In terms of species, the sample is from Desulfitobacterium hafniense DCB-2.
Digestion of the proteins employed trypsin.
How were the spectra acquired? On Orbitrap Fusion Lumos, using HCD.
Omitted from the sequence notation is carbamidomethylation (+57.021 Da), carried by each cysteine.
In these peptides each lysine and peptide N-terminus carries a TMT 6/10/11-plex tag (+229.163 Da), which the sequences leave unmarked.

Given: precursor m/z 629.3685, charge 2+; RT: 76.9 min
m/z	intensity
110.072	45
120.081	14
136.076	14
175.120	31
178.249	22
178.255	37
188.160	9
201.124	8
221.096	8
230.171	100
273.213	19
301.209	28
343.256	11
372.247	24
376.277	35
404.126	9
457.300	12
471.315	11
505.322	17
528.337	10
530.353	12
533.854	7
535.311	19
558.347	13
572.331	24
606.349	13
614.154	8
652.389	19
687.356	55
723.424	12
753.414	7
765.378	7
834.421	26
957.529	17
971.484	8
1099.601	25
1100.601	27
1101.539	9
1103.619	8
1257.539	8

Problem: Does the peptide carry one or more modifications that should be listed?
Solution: Nope.

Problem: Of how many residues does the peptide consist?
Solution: 7 residues.

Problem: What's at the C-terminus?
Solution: That is lysine (K).

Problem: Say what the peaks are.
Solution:
Imm-F: 120.08
Imm-Y: 136.08
intact tag: 230.17
a1: 273.21
b1: 301.21
b2: 372.25
y1: 376.28
y2: 505.32
b3: 535.31
b4: 606.35
y3: 652.39
y4: 723.42
b5: 753.41
y6: 957.53

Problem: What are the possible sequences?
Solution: {"AAYAFEK": "very strong, 99%"}

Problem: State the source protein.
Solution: Glutamyl-tRNA(Gln) amidotransferase subunit A (gatA, B8FP46), residues 468 to 474.

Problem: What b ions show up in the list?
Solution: b1, b2, b3, b4 and b5.

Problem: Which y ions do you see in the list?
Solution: y1, y2, y3, y4 and y6.

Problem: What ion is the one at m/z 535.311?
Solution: The peak at m/z 535.311 is b3: the first 3 residues (AAY), charge 1+.